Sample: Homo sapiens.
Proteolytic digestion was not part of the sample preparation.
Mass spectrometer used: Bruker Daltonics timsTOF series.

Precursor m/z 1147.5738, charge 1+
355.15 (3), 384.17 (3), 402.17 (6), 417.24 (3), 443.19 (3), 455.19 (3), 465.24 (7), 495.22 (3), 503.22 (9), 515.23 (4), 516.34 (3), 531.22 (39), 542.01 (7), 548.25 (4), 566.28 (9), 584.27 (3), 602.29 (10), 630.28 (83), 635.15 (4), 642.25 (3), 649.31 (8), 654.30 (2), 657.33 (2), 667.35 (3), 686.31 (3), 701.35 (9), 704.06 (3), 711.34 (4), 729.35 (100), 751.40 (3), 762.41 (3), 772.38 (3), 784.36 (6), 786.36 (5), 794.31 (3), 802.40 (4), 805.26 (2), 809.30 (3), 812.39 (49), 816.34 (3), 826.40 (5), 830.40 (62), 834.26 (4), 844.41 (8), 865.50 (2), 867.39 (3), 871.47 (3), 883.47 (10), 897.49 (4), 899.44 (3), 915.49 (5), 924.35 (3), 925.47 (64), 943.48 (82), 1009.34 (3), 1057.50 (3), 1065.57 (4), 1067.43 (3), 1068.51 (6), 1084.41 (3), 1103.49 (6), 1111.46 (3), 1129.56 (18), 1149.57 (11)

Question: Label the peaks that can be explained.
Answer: b_3 (402.17), HEVV internal (465.24), a_4 (503.22), b_4 (531.22), a_5 (602.29), b_5 (630.28), a_6 (701.35), b_6-H2O (711.34), b_6 (729.35), a_7 (802.40), b_7-H2O (812.39), b_7 (830.40), y_7 (883.47), a_8 (915.49), b_8-H2O (925.47), b_8 (943.48), parent-H2O (1129.56)

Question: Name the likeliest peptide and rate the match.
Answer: YTHEVVTLW (almost certain, 99%)

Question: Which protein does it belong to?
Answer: Cyclin-dependent kinase 2 (CDK2, P24941), residues 159 to 167; it is shared, with other genes numbering 2.

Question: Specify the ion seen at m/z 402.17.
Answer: m/z 402.17 is identified as b_3, representing the first 3 residues (YTH), charge 1+.

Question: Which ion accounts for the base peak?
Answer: m/z 729.35 is due to b_6, that is, the first 6 residues (YTHEVV), charge 1+.

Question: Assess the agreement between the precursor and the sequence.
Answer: Referenced to the computed m/z of 1147.5782, the error is -3.9 ppm.